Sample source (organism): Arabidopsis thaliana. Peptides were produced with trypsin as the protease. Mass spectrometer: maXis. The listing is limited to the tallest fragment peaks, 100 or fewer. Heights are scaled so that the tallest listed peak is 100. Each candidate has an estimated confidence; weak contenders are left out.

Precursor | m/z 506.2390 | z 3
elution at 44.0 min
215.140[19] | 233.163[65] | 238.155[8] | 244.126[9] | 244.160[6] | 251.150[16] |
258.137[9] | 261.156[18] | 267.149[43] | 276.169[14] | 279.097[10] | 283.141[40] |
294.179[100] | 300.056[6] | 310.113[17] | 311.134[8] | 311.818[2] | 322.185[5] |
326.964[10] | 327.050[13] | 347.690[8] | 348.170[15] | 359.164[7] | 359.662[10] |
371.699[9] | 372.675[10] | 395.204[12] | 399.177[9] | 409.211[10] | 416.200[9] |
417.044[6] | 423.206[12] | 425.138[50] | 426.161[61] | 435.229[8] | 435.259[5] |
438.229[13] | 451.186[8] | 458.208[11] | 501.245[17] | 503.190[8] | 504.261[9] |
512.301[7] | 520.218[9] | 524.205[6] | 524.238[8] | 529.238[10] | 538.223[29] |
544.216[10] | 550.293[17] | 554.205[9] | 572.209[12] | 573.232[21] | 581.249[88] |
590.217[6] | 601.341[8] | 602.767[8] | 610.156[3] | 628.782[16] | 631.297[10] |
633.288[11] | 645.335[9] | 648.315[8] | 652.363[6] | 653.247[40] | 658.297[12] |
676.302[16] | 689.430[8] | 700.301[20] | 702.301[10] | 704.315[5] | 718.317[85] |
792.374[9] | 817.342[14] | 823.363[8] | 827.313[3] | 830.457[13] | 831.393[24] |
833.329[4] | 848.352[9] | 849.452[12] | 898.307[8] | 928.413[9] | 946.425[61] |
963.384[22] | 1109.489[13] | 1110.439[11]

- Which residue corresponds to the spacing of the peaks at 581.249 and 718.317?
  The gap amounts to 137.068; the matching residue is histidine (H) at residue mass 137.059.

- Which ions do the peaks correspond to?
  y2 294.179 | y3 409.211 | y4 524.238 | y5 581.249 | y6 718.317 | y6 2+ 359.662 | y7 831.393 | y7 2+ 416.200 | y8 946.425 | y9 1109.489 | y10 2+ 628.782 | b2 261.156 | y2-H2O 276.169 | y6-H2O 700.301 | y8-H2O 928.413 | a2 233.163 | internal-HGD 310.113 | internal-HGDD 425.138 | internal-FFY 458.208 | internal-YDLH 529.238 | internal-FFYD 573.232

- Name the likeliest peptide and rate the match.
  LFFYDLHGDDFK
Estimated probability: 0.90

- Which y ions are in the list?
  y2, y3, y4, y5, y6, y7, y8, y9 and y10.

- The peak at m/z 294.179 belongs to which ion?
  For m/z 294.179, the assignment is y2: the last 2 residues (FK), charge 1+.